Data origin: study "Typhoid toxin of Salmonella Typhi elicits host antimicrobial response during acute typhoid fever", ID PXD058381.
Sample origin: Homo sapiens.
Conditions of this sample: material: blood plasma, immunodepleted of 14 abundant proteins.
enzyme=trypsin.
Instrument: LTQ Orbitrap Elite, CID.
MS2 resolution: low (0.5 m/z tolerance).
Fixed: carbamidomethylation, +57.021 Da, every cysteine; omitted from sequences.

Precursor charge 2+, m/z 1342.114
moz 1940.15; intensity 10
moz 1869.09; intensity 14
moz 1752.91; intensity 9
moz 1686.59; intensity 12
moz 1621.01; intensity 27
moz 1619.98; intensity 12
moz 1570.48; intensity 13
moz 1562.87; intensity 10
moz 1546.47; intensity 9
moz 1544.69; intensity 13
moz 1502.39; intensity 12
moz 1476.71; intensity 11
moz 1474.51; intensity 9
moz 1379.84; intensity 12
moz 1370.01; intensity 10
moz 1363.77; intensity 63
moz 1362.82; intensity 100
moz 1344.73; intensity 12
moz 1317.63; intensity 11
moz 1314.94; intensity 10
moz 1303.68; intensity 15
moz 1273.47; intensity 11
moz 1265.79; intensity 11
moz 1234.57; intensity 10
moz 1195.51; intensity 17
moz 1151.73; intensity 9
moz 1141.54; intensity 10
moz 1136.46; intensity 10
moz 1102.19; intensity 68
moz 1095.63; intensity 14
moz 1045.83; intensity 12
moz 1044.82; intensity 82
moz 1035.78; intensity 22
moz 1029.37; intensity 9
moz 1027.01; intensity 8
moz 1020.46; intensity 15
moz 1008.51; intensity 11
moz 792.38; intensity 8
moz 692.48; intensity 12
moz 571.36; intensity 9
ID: MYSVN[+0.9840]GYTFGSLPGLSMCAEDRVK - 0.60
Assignments:
moz 1940.15; intensity 10; ion ?
moz 1869.09; intensity 14; ion ?
moz 1752.91; intensity 9; ion ?
moz 1686.59; intensity 12; ion ?
moz 1621.01; intensity 27; ion ?
moz 1619.98; intensity 12; ion y15
moz 1570.48; intensity 13; ion ?
moz 1562.87; intensity 10; ion y14
moz 1546.47; intensity 9; ion ?
moz 1544.69; intensity 13; ion ?
moz 1502.39; intensity 12; ion ?
moz 1476.71; intensity 11; ion ?
moz 1474.51; intensity 9; ion ?
moz 1379.84; intensity 12; ion ?
moz 1370.01; intensity 10; ion ?
moz 1363.77; intensity 63; ion y12 13C
moz 1362.82; intensity 100; ion y12
moz 1344.73; intensity 12; ion y12-H2O
moz 1317.63; intensity 11; ion ?
moz 1314.94; intensity 10; ion ?
moz 1303.68; intensity 15; ion b12-H2O
moz 1273.47; intensity 11; ion ?
moz 1265.79; intensity 11; ion y11
moz 1234.57; intensity 10; ion ?
moz 1195.51; intensity 17; ion y22(2+)
moz 1151.73; intensity 9; ion y21(2+)
moz 1141.54; intensity 10; ion ?
moz 1136.46; intensity 10; ion ?
moz 1102.19; intensity 68; ion y20(2+)
moz 1095.63; intensity 14; ion y9
moz 1045.83; intensity 12; ion ?
moz 1044.82; intensity 82; ion y19(2+)
moz 1035.78; intensity 22; ion y19-H2O(2+)
moz 1029.37; intensity 9; ion ?
moz 1027.01; intensity 8; ion ?
moz 1020.46; intensity 15; ion ?
moz 1008.51; intensity 11; ion y8
moz 792.38; intensity 8; ion ?
moz 692.48; intensity 12; ion ?
moz 571.36; intensity 9; ion ?